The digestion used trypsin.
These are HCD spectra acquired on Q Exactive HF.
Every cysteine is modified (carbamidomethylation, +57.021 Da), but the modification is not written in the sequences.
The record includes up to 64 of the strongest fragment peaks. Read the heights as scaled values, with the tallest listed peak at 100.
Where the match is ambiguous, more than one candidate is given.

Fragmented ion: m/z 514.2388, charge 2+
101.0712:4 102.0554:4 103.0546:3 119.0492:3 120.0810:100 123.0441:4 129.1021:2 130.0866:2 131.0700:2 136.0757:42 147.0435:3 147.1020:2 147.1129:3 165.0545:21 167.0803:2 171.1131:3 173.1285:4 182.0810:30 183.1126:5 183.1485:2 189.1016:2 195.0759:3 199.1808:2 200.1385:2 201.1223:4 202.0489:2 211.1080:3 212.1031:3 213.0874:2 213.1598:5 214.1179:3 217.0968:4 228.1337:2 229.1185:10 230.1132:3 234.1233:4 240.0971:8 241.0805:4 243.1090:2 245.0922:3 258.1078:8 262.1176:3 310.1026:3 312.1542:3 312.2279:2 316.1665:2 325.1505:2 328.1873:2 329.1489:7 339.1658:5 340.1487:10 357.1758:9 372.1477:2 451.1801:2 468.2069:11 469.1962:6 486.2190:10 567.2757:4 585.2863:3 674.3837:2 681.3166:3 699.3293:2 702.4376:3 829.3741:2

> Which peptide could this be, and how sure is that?
1. QEVEVNFY, 99%

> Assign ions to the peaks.
a1 101.07
imm. E 102.06
imm. F 120.08
imm. Y 136.08
y1 182.08
internal-EV-CO 201.12
internal-EV-H2O 211.11
internal-VN 214.12
internal-EV 229.12
a2 230.11
internal-NF-CO 234.12
b2-H2O 240.10
b2-NH3 241.08
b2 258.11
internal-NF 262.12
internal-VEV 328.19
y2 329.15
b3-H2O 339.17
b3-NH3 340.15
b3 357.18
b4-H2O 468.21
b4-NH3 469.20
b4 486.22
b5-H2O 567.28
b5 585.29
b6-H2O 681.32
b6 699.33
b7-NH3 829.37

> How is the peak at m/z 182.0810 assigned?
Identity of m/z 182.0810: y1 - the last residue (Y), charge 1+.

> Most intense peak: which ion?
The ion at m/z 120.0810 is imm. F, corresponding to the immonium ion of phenylalanine.